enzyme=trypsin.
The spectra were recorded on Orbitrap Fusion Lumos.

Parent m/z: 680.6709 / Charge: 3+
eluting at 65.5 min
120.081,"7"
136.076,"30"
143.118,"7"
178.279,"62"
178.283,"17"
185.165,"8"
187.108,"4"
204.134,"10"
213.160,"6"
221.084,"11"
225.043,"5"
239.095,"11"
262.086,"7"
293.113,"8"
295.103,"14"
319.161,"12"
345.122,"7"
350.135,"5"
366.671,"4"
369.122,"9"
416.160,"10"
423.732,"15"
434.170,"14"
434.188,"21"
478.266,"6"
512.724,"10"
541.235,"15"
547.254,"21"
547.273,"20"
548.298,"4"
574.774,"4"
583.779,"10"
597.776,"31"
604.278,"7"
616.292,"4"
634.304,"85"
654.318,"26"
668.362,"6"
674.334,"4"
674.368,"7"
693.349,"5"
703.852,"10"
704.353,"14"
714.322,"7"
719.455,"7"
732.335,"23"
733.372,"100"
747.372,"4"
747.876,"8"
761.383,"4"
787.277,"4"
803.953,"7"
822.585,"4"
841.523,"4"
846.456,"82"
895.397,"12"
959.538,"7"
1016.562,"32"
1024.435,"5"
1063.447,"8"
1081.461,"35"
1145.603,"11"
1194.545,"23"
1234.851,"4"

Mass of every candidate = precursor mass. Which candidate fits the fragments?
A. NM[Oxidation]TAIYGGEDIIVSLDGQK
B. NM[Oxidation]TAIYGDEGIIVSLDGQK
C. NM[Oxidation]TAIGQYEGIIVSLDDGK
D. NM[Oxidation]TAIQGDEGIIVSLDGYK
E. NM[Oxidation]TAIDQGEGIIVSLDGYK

Best fit: C

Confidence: 98%
Assigned peaks: 733.37 y7+ | 634.30 y6+ | 846.46 y8+ | 1081.46 b10+ | 1016.56 y10+ | 136.08 Y immonium | 1194.55 b11+ | 732.34 b7+ | 547.25 b5+ | 434.19 y4+ | 547.27 y5+ | 423.73 y8++ | 434.17 b4+ | 895.40 b8+ | 319.16 y3+ | 1145.60 y11+ | 416.16 b4-H2O+ | 204.13 y2+ | 293.11 YE internal | 185.17 IV-CO internal | 1063.45 b10-H2O+ | 714.32 b7-H2O+ | 262.09 b2+ | 604.28 b6+ | 959.54 y9+ | 345.12 b3-H2O+ | 213.16 IV internal | 1024.44 b9+ | 350.14 YEG internal | 747.37 y14++ | 187.11 y2-NH3+ | 616.29 y6-H2O+